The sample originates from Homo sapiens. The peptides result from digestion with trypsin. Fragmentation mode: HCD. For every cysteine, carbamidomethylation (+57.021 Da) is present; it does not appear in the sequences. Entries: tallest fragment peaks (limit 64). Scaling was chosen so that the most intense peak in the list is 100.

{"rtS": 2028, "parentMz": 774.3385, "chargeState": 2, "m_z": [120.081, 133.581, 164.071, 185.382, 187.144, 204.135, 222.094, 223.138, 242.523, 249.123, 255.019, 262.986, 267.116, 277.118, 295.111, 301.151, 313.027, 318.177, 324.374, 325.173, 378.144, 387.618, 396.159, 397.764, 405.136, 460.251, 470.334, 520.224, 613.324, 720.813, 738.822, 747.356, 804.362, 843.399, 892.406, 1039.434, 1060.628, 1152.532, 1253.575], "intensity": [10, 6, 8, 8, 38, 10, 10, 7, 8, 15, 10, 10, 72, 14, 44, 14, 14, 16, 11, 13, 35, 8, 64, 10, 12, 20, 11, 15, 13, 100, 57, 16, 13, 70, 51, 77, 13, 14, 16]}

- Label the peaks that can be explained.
  y2 +GK = 204.135; y3 +N = 318.177; y5 +AA = 460.251; y9 = 892.406; y10 +M[Oxidation] = 1039.434; y10²⁺ = 520.224; y11 +I = 1152.532; y12 +T = 1253.575; b2 +MY = 295.111; b3 +T = 396.159; y3-NH3 = 301.151; b3-H2O = 378.144; a2 = 267.116

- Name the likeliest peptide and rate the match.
  MYTIM[Oxidation]SSEEAANGK
Reliability: 0.99

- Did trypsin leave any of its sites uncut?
  None present.

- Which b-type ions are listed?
  b2 and b3.

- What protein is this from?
  CCR4-NOT transcription complex subunit 6 (CNOT6, Q9ULM6), residues 14 to 27.

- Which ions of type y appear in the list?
  y2, y3, y5, y9, y10, y11 and y12.